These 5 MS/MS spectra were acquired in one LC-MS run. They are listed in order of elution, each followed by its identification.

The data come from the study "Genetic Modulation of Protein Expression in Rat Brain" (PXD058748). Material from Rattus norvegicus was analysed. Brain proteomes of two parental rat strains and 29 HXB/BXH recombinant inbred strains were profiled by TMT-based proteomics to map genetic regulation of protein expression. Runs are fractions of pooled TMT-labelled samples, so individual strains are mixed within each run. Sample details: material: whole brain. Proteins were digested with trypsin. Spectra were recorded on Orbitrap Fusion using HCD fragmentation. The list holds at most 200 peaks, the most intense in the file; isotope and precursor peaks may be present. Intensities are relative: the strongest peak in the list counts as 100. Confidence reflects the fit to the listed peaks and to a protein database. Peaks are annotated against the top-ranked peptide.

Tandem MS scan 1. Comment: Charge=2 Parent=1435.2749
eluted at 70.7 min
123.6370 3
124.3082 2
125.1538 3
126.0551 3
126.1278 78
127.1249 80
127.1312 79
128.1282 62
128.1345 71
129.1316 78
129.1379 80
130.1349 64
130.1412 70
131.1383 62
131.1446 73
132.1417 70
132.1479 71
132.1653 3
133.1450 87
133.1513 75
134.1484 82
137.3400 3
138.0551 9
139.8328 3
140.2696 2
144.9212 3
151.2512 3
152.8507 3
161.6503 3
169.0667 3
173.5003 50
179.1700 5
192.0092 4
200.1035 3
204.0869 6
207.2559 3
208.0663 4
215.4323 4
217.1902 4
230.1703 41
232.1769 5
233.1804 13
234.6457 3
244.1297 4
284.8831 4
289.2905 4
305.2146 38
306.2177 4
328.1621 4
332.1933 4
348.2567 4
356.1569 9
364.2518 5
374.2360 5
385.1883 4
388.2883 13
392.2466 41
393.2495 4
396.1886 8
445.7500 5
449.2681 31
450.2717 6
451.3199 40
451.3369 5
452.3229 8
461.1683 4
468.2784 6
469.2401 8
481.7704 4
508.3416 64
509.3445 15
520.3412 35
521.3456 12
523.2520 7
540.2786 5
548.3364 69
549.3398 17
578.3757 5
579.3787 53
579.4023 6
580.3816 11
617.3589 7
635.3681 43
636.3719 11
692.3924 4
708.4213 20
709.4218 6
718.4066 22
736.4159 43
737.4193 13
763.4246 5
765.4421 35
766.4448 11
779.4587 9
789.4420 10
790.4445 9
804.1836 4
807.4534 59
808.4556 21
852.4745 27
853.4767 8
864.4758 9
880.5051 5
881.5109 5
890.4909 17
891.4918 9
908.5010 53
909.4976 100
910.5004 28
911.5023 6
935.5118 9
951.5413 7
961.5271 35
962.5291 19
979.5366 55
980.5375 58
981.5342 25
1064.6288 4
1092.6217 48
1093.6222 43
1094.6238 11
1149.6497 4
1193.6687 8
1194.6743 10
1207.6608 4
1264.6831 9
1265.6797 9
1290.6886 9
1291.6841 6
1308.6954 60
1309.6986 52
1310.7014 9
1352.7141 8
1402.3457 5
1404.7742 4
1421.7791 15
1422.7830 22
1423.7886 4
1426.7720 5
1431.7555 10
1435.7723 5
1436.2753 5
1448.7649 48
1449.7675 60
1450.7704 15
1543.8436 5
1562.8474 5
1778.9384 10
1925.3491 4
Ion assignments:
- 126.13: tag reporter
- 127.12: tag reporter
- 127.13: tag reporter
- 128.13: tag reporter
- 128.13: tag reporter
- 129.13: tag reporter
- 129.14: tag reporter
- 130.13: tag reporter
- 130.14: tag reporter
- 131.14: tag reporter
- 131.14: tag reporter
- 132.14: tag reporter
- 132.15: tag reporter
- 133.15: tag reporter
- 133.15: tag reporter
- 134.15: tag reporter
- 244.13: internal GVS
- 305.21: cleaved tag
- 306.22: cleaved tag 13C
- 356.16: internal PSGN
- 364.25: a1+
- 392.25: b1+
- 393.25: b1+ 13C
- 449.27: b2+
- 450.27: b2+ 13C
- 451.32: y1+
- 452.32: y1+ 13C
- 469.24: internal PSGNL
- 508.34: y2+
- 509.34: y2+ 13C
- 520.34: a3+
- 521.35: a3+ 13C
- 540.28: internal PSGNLA
- 548.34: b3+
- 549.34: b3+ 13C
- 579.38: y3+
- 580.38: y3+ 13C
- 617.36: b4-H2O+
- 635.37: b4+
- 636.37: b4+ 13C
- 708.42: y4+
- 709.42: y4+ 13C
- 718.41: b5-H2O+
- 736.42: b5+
- 737.42: b5+ 13C
- 765.44: y5+
- 766.44: y5+ 13C
- 779.46: a6+
- 789.44: b6-H2O+
- 790.44: b6-H2O+ 13C
- 807.45: b6+
- 808.46: b6+ 13C
- 852.47: y6+
- 853.48: y6+ 13C
- 880.51: a7+
- 881.51: a7+ 13C
- 890.49: b7-H2O+
- 891.49: b7-H2O+ 13C
- 908.50: b7+
- 909.50: y7+
- 910.50: y7+ 13C
- 911.50: y7+ 13C2
- 951.54: a8+
- 961.53: b8-H2O+
- 962.53: b8-H2O+ 13C
- 979.54: b8+
- 980.54: y8+
- 981.53: y8+ 13C
- 1064.63: a9+
- 1092.62: b9+
- 1093.62: b9+ 13C
- 1094.62: b9+ 13C2
- 1193.67: b10+
- 1194.67: b10+ 13C
- 1207.66: y10+
- 1264.68: y11+
- 1265.68: y11+ 13C
- 1290.69: b11-H2O+
- 1291.68: b11-H2O+ 13C
- 1308.70: b11+
- 1309.70: b11+ 13C
- 1310.70: b11+ 13C2
- 1421.78: b12+
- 1422.78: b12+ 13C
- 1423.79: b12+ 13C2
- 1426.77: precursor-NH3++
- 1448.76: y13+
- 1449.77: y13+ 13C
- 1450.77: y13+ 13C2
- 1543.84: y14-H2O+
Peptide: (tmtpro)-SGVSTATAITDIPSGNLAGSGEAGK(tmtpro) [0.99]
Modifications: a TMTpro tag on the N-terminus and a TMTpro tag on K25
Residues the ladder does not order: P13-S14, N16-L17

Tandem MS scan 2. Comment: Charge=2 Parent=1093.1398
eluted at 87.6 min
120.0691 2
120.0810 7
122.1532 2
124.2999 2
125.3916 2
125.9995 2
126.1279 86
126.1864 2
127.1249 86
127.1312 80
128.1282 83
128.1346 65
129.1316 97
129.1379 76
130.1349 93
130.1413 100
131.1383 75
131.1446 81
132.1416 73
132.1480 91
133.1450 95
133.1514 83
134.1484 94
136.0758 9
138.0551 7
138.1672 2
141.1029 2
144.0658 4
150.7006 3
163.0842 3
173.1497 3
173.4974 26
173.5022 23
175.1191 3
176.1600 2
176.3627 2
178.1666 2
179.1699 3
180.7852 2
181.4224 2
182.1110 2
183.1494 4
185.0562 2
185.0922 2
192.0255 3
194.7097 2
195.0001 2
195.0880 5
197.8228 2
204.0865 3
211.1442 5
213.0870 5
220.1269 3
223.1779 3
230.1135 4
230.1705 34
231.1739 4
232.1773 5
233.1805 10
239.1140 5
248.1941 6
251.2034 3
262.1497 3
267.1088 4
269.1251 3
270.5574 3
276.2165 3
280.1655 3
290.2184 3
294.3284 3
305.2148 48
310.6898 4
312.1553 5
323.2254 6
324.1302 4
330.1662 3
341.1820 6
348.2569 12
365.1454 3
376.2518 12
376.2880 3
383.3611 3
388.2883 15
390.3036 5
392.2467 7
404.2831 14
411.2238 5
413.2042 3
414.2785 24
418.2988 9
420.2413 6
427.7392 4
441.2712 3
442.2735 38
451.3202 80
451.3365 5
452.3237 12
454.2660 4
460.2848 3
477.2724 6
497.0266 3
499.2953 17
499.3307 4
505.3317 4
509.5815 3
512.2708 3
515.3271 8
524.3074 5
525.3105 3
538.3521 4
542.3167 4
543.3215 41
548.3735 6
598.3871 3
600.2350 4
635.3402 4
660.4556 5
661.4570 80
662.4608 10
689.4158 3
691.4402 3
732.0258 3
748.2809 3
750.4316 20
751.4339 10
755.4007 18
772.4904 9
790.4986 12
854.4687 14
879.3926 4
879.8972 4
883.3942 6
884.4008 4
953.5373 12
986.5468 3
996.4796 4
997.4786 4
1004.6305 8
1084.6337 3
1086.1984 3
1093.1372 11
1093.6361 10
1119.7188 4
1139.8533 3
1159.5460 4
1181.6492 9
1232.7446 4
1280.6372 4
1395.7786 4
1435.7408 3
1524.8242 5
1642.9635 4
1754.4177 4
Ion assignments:
- 126.13: tag reporter
- 127.12: tag reporter
- 127.13: tag reporter
- 128.13: tag reporter
- 128.13: tag reporter
- 129.13: tag reporter
- 129.14: tag reporter
- 130.13: tag reporter
- 130.14: tag reporter
- 131.14: tag reporter
- 131.14: tag reporter
- 132.14: tag reporter
- 132.15: tag reporter
- 133.15: tag reporter
- 133.15: tag reporter
- 134.15: tag reporter
- 183.15: internal PL-CO
- 185.09: internal PD-CO
- 211.14: internal PL
- 213.09: internal PD
- 305.21: cleaved tag
- 312.16: internal PDV
- 330.17: internal LDT
- 411.22: internal PDVV
- 413.20: internal TPDV
- 414.28: a1+
- 442.27: b1+
- 451.32: y1+
- 452.32: y1+ 13C
- 515.33: a2+
- 524.31: internal PDVVL
- 525.31: internal PDVVL 13C
- 543.32: b2+
- 661.46: y3+
- 662.46: y3+ 13C
- 755.40: b4+
- 772.49: y4-H2O+
- 790.50: y4+
- 854.47: b5+
- 953.54: b6+
- 1004.63: y6+
- 1084.63: precursor-NH3++
- 1093.14: precursor++
- 1093.64: precursor++ 13C
- 1181.65: b8+
- 1232.74: y8+
- 1395.78: b10+
- 1524.82: b11+
- 1642.96: y12+
Peptide: (tmtpro)-HTPDVVLDTLEPLK(tmtpro) [0.99]
Modifications: a TMTpro tag on the N-terminus and a TMTpro tag on K14
Residues the ladder does not order: P3-D4, L7-D8, T9-L10, P12-L13

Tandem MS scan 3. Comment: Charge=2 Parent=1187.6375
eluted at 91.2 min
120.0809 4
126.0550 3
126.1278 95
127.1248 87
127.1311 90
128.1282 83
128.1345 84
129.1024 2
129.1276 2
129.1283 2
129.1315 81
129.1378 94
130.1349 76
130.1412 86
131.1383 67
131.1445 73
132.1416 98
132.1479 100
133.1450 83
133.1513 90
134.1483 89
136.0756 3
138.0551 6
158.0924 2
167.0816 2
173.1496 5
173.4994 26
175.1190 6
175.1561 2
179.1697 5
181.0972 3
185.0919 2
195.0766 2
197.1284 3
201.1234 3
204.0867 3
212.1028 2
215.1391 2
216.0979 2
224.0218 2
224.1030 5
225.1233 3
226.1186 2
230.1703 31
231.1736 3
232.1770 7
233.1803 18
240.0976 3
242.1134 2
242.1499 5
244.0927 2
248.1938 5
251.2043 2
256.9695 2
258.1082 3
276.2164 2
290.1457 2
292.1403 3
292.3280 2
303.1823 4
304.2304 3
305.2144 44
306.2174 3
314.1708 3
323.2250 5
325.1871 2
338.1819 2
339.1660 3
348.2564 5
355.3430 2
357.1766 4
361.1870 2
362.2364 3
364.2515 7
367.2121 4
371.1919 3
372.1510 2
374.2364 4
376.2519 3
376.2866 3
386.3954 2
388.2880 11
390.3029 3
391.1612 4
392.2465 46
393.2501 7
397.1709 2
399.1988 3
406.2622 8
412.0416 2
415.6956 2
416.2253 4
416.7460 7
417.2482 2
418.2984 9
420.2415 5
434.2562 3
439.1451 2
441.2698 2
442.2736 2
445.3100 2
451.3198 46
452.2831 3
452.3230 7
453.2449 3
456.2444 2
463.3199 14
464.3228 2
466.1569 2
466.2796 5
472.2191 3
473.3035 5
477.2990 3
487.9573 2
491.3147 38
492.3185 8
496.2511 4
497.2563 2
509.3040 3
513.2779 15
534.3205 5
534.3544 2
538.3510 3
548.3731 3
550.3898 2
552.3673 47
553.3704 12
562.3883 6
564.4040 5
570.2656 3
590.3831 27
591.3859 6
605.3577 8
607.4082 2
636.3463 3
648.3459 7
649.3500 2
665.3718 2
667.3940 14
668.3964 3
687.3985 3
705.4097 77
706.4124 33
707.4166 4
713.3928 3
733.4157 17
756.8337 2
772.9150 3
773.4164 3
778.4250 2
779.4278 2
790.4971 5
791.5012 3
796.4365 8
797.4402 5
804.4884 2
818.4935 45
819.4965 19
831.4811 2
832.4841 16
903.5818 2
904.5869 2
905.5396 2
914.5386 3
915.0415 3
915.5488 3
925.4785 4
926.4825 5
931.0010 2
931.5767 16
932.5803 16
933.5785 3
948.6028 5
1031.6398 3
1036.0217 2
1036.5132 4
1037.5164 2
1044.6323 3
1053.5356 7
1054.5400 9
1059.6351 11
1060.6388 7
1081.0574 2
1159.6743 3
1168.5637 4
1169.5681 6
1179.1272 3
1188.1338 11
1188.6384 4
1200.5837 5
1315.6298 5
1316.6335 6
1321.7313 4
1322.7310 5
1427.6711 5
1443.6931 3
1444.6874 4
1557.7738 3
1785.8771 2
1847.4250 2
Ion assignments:
- 120.08: imm F
- 126.13: tag reporter
- 127.12: tag reporter
- 127.13: tag reporter
- 128.13: tag reporter
- 128.13: tag reporter
- 129.13: tag reporter
- 129.13: tag reporter
- 129.13: tag reporter
- 129.14: tag reporter
- 130.13: tag reporter
- 130.14: tag reporter
- 131.14: tag reporter
- 131.14: tag reporter
- 132.14: tag reporter
- 132.15: tag reporter
- 133.15: tag reporter
- 133.15: tag reporter
- 134.15: tag reporter
- 216.10: internal DQ-CO
- 240.10: internal QE-H2O
- 242.15: internal IQ
- 244.09: internal DQ
- 258.11: internal QE
- 305.21: cleaved tag
- 306.22: cleaved tag 13C
- 314.17: internal VVD
- 364.25: a1+
- 391.16: internal QFD
- 392.25: b1+
- 393.25: b1+ 13C
- 441.27: internal VDLI
- 451.32: y1+
- 452.32: y1+ 13C
- 463.32: a2+
- 464.32: a2+ 13C
- 473.30: b2-H2O+
- 491.31: b2+
- 492.32: b2+ 13C
- 534.35: y2-H2O+
- 552.37: y2+
- 553.37: y2+ 13C
- 562.39: a3+
- 590.38: b3+
- 591.39: b3+ 13C
- 667.39: y3+
- 668.40: y3+ 13C
- 687.40: b4-H2O+
- 705.41: b4+
- 706.41: b4+ 13C
- 707.42: b4+ 13C2
- 778.43: y4-H2O+
- 779.43: y4-H2O+ 13C
- 790.50: a5+
- 791.50: a5+ 13C
- 796.44: y4+
- 797.44: y4+ 13C
- 818.49: b5+
- 819.50: b5+ 13C
- 903.58: a6+
- 925.48: y5+
- 931.58: b6+
- 932.58: b6+ 13C
- 933.58: b6+ 13C2
- 1031.64: a7+
- 1036.51: y6-NH3+
- 1037.52: y6-NH3+ 13C
- 1053.54: y6+
- 1054.54: y6+ 13C
- 1059.64: b7+
- 1060.64: b7+ 13C
- 1168.56: y7+
- 1179.13: precursor-NH3++
- 1315.63: y8+
- 1316.63: y8+ 13C
- 1321.73: b9+
- 1322.73: b9+ 13C
- 1443.69: y9+
- 1444.69: y9+ 13C
Peptide: (tmtpro)-SVVDLIQFDQEEDTK(tmtpro) [0.99]
Modifications: a TMTpro tag on the N-terminus and a TMTpro tag on K15
Residues the ladder does not order: none

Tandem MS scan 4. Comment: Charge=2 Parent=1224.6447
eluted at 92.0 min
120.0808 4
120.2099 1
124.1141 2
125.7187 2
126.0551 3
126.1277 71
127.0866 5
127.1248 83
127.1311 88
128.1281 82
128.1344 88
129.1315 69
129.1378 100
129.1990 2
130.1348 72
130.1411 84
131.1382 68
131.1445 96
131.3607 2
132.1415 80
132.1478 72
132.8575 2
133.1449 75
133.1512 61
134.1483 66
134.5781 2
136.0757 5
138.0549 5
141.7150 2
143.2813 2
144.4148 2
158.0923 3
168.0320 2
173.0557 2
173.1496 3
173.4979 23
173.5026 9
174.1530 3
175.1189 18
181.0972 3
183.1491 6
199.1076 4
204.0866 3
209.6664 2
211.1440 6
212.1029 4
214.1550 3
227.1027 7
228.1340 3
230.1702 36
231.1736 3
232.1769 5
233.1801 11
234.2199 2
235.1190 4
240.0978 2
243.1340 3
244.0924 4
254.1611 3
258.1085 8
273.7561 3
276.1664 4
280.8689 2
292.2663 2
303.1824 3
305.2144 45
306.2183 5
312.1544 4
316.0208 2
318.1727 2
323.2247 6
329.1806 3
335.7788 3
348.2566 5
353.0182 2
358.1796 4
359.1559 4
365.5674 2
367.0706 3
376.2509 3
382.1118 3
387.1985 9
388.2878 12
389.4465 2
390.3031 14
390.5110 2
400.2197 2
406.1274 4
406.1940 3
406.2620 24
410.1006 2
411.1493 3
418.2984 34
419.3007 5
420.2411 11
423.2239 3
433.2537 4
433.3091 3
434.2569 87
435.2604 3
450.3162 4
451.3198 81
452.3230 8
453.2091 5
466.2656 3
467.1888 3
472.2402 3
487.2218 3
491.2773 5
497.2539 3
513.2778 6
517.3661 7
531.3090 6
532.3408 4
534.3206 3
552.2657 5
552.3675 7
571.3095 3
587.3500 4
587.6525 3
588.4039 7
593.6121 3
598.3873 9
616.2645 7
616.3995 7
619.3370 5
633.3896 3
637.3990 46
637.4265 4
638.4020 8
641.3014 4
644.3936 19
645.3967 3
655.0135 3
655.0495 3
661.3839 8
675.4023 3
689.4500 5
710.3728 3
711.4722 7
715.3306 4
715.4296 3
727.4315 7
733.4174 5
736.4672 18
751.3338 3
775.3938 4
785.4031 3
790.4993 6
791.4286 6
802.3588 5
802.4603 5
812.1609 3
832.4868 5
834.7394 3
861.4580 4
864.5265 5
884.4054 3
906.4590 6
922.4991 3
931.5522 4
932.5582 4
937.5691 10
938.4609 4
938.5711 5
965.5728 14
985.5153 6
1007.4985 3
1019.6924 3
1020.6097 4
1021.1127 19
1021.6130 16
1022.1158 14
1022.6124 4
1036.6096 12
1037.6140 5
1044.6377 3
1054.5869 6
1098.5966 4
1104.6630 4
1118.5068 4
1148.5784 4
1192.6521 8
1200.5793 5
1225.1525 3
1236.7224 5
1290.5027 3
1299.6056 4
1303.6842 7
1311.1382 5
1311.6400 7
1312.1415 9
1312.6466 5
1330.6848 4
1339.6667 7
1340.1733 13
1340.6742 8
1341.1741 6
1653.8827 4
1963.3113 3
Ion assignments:
- 126.13: tag reporter
- 127.12: tag reporter
- 127.13: tag reporter
- 128.13: tag reporter
- 128.13: tag reporter
- 129.13: tag reporter
- 129.14: tag reporter
- 130.13: tag reporter
- 130.14: tag reporter
- 131.14: tag reporter
- 131.14: tag reporter
- 132.14: tag reporter
- 132.15: tag reporter
- 133.14: tag reporter
- 133.15: tag reporter
- 134.15: tag reporter
- 136.08: imm Y
- 305.21: cleaved tag
- 306.22: cleaved tag 13C
- 329.18: internal TQV
- 358.18: internal PLM(ox)
- 400.22: internal ATQV
- 406.13: internal M(ox)EE
- 406.26: a1+
- 433.31: y1-H2O+
- 434.26: b1+
- 435.26: b1+ 13C
- 451.32: y1+
- 452.32: y1+ 13C
- 487.22: internal PLM(ox)E
- 531.31: b2+
- 616.26: internal PLM(ox)EE
- 616.40: a3+
- 637.40: y2+
- 638.40: y2+ 13C
- 644.39: b3+
- 645.40: b3+ 13C
- 727.43: b4-CH4SO+
- 736.47: y3+
- 791.43: b4+
- 864.53: y4+
- 965.57: y5+
- 985.52: b6-CH4SO+
- 1036.61: y6+
- 1037.61: y6+ 13C
- 1148.58: b7-CH4SO+
- 1192.65: precursor-CH4SO++
- 1236.72: y8+
- 1299.61: b8+
Peptide: (tmtpro)-EPLM(ox)EEYSIATQVWK(tmtpro) [0.90]
Modifications: a TMTpro tag on the N-terminus, oxidation on M4 and a TMTpro tag on K15
Residues the ladder does not order: E5-Y7

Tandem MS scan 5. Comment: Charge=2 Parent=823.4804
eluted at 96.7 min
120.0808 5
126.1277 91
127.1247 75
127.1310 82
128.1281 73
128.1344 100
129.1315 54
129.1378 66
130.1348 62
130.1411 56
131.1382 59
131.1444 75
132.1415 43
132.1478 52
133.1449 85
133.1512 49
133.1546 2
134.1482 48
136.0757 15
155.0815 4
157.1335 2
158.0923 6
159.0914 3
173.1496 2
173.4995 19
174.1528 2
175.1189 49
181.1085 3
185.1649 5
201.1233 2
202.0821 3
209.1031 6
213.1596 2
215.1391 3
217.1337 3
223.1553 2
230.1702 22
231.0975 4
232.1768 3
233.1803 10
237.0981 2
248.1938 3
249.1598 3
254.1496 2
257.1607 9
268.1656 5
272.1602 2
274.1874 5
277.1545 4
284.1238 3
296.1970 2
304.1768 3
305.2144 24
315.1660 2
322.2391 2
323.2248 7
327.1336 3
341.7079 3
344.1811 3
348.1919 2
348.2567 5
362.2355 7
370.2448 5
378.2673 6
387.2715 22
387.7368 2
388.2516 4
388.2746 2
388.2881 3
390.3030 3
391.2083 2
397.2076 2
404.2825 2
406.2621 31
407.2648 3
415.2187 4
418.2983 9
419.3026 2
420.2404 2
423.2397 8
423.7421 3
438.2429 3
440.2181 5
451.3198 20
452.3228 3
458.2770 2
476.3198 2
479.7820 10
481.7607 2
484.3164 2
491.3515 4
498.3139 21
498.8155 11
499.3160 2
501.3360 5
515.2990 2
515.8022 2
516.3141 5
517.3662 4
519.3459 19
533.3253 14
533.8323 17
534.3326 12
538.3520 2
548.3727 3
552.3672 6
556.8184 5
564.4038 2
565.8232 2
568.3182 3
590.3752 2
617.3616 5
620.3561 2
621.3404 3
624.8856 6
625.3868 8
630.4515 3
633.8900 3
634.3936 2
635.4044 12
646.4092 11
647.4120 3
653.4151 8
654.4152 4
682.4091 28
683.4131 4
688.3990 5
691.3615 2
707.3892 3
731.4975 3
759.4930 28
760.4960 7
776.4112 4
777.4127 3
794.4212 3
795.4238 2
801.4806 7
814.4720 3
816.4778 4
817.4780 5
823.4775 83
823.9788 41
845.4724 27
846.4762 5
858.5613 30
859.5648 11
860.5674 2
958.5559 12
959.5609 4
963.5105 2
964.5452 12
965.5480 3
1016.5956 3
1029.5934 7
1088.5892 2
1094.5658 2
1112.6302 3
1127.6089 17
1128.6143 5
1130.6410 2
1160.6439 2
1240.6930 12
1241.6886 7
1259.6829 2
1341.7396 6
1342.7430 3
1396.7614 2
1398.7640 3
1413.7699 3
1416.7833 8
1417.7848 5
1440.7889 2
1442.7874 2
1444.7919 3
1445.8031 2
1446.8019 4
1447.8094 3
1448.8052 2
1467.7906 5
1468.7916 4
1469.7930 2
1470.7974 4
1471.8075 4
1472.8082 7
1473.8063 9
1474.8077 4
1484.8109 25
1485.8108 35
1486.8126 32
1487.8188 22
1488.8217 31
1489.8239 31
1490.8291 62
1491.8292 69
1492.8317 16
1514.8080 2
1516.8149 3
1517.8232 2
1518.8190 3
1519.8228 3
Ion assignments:
- 126.13: tag reporter
- 127.12: tag reporter
- 127.13: tag reporter
- 128.13: tag reporter
- 128.13: tag reporter
- 129.13: tag reporter
- 129.14: tag reporter
- 130.13: tag reporter
- 130.14: tag reporter
- 131.14: tag reporter
- 131.14: tag reporter
- 132.14: tag reporter
- 132.15: tag reporter
- 133.14: tag reporter
- 133.15: tag reporter
- 133.15: tag reporter
- 134.15: tag reporter
- 136.08: imm Y
- 158.09: y1-NH3+
- 175.12: y1+
- 257.16: y2-NH3+
- 274.19: y2+
- 305.21: cleaved tag
- 344.18: internal TEL
- 348.19: internal YLA
- 370.24: y3-NH3+
- 378.27: a1+
- 387.27: y3+
- 388.27: y3+ 13C
- 406.26: b1+
- 407.26: b1+ 13C
- 415.22: internal LATE
- 440.22: internal IYY
- 491.35: a2+
- 501.34: b2-H2O+
- 516.31: y4+
- 519.35: b2+
- 617.36: y5+
- 682.41: b3+
- 683.41: b3+ 13C
- 688.40: y6+
- 801.48: y7+
- 814.47: precursor-H2O++
- 817.48: a4+
- 823.48: precursor++
- 823.98: precursor++ 13C
- 845.47: b4+
- 846.48: b4+ 13C
- 958.56: b5+
- 959.56: b5+ 13C
- 964.55: y8+
- 965.55: y8+ 13C
- 1029.59: b6+
- 1112.63: b7-H2O+
- 1127.61: y9+
- 1128.61: y9+ 13C
- 1130.64: b7+
- 1240.69: y10+
- 1241.69: y10+ 13C
- 1259.68: b8+
Peptide: (tmtpro)-TIYYLATELVR [0.99]
Modifications: a TMTpro tag on the N-terminus
Residues the ladder does not order: none